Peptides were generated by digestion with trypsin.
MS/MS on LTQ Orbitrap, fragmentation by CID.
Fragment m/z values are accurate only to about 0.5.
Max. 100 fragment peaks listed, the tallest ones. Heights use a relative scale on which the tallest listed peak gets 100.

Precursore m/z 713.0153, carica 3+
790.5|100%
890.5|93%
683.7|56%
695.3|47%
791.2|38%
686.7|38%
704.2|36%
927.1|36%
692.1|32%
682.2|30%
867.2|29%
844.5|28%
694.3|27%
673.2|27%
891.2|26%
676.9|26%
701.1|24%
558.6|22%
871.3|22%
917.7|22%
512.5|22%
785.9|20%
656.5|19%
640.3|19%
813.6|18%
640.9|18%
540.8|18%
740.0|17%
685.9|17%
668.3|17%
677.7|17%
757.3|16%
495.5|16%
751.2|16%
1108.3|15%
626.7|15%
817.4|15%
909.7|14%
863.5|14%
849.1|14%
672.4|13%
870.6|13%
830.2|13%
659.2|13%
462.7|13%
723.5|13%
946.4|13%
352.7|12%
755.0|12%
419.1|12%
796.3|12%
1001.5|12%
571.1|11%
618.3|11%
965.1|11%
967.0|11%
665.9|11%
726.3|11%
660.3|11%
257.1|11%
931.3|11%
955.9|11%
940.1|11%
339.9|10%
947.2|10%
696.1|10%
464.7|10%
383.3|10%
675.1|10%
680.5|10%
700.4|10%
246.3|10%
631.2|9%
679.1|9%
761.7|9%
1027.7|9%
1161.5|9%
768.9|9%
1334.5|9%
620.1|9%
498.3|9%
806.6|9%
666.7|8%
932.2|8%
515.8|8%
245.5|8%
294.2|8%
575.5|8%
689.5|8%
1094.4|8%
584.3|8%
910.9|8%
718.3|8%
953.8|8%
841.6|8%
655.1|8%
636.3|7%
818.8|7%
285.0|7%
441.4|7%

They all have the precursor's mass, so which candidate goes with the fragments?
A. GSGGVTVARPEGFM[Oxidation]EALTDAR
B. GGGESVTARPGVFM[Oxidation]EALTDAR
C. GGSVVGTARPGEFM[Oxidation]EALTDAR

A. Matching the b and y ions to the spectrum gives 13 for A, 7 for B and 11 for C.

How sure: 95%
Assignments: y(14)^2 (790.5) | y(16)^2 (890.5) | b(14)^2 (682.2) | y(12)^2 (676.9) | b(19)^2 (946.4) | y(13)^2 (755.0) | y(17)^2 (940.1) | y(2) (246.3) | y(5) (575.5)